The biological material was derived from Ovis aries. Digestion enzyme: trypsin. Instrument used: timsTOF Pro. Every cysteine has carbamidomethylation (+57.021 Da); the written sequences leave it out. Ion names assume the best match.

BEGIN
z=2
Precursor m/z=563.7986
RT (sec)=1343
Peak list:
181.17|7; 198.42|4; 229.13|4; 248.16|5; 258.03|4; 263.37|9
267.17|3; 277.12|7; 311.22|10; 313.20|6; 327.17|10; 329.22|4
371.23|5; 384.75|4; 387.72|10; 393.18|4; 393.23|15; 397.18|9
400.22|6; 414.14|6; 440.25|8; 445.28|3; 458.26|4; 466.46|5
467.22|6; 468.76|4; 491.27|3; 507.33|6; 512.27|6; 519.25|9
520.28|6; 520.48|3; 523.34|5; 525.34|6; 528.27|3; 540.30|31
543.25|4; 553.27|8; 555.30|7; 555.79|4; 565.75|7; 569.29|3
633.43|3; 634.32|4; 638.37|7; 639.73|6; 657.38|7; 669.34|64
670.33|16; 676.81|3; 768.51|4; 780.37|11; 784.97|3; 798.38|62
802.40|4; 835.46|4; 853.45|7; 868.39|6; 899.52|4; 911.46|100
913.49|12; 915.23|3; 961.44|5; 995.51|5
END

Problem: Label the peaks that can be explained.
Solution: y3 (393.23), y4 (540.30), y5 (669.34), y6 (798.38), y7 (911.46), y8^2+ (520.28), b3 (329.22), b4 (458.26), y2-NH3 (229.13), y6-H2O (780.37), b4-H2O (440.25), b5-H2O (569.29), int(EF) (277.12), int(KLE) (371.23), int(LEEF) (519.25)

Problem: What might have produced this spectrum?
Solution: SKLEEFFAR (prob. 0.99)

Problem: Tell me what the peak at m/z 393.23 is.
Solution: Identity of m/z 393.23: y3 - the last 3 residues (FAR), charge 1+.

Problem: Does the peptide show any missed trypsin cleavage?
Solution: Yes, 1: after K2.

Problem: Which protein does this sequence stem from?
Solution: Glucose-6-phosphate dehydrogenase (G6PD, A0AC11C586), residues 195 to 203 (not unique: other genes encoding it, 1).

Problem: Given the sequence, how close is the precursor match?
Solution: Calc. m/z 563.7982, error +0.7 ppm.